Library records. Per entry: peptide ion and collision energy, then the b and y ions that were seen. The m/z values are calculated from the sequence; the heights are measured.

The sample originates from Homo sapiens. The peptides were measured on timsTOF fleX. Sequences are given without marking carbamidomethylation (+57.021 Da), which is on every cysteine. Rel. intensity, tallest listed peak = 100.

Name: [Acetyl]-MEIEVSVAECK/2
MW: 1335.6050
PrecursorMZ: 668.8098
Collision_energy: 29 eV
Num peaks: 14
303.101 63 b2+
307.143 58 y2+
416.185 29 b3+
436.186 26 y3+
507.223 100 y4+
545.228 48 b4+
606.292 24 y5+
644.296 50 b5+
693.324 92 y6+
731.328 25 b6+
792.392 47 y7+
901.434 14 b8+
921.435 52 y8+
1034.519 14 y9+

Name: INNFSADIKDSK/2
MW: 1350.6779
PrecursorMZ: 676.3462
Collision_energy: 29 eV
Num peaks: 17
234.145 53 y2+
342.177 56 b3+
349.172 26 y3+
477.267 54 y4+
489.246 7 b4+
590.351 27 y5+
647.315 34 b6+
705.378 37 y6+
776.415 27 y7+
863.447 100 y8+
875.426 6 b8+
1003.521 6 b9+
1010.515 51 y9+
1118.548 26 b10+
1124.558 38 y10+
1205.580 22 b11+
1238.601 45 y11+

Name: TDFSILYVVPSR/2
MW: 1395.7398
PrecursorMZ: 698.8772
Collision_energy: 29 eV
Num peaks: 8
364.150 100 b3+
564.266 61 b5+
677.350 74 b6+
720.404 32 y6+
833.488 16 y7+
939.482 40 b8+
1033.604 59 y9+
1222.635 29 b11+

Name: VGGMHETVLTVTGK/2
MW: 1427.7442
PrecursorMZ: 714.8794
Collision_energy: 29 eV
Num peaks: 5
611.261 43 b6+
717.451 31 y7+
811.377 45 b8+
818.498 100 y8+
1124.577 69 b11+

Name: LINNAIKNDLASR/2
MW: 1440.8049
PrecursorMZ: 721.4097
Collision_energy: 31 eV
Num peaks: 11
446.272 22 y4+
526.298 100 b5+
561.299 40 y5+
639.382 98 b6+
675.342 53 y6+
803.437 84 y7+
916.521 70 y8+
987.558 41 y9+
996.547 19 b9+
1101.601 29 y10+
1215.644 58 y11+

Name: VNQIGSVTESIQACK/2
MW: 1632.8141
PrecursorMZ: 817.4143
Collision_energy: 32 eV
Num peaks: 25
214.119 20 b2+
307.143 28 y2+
342.177 80 b3+
378.181 29 y3+
455.261 100 b4+
506.239 20 y4+
512.283 20 b5+
599.315 21 b6+
619.323 18 y5+
698.383 48 b7+
706.355 23 y6+
799.431 15 b8+
835.398 21 y7+
928.473 12 b9+
936.445 39 y8+
1015.505 12 b10+
1035.514 19 y9+
1122.546 21 y10+
1128.589 6 b11+
1179.567 46 y11+
1256.648 15 b12+
1292.651 12 y12+
1327.685 9 b13+
1420.710 4 y13+
1487.716 5 b14+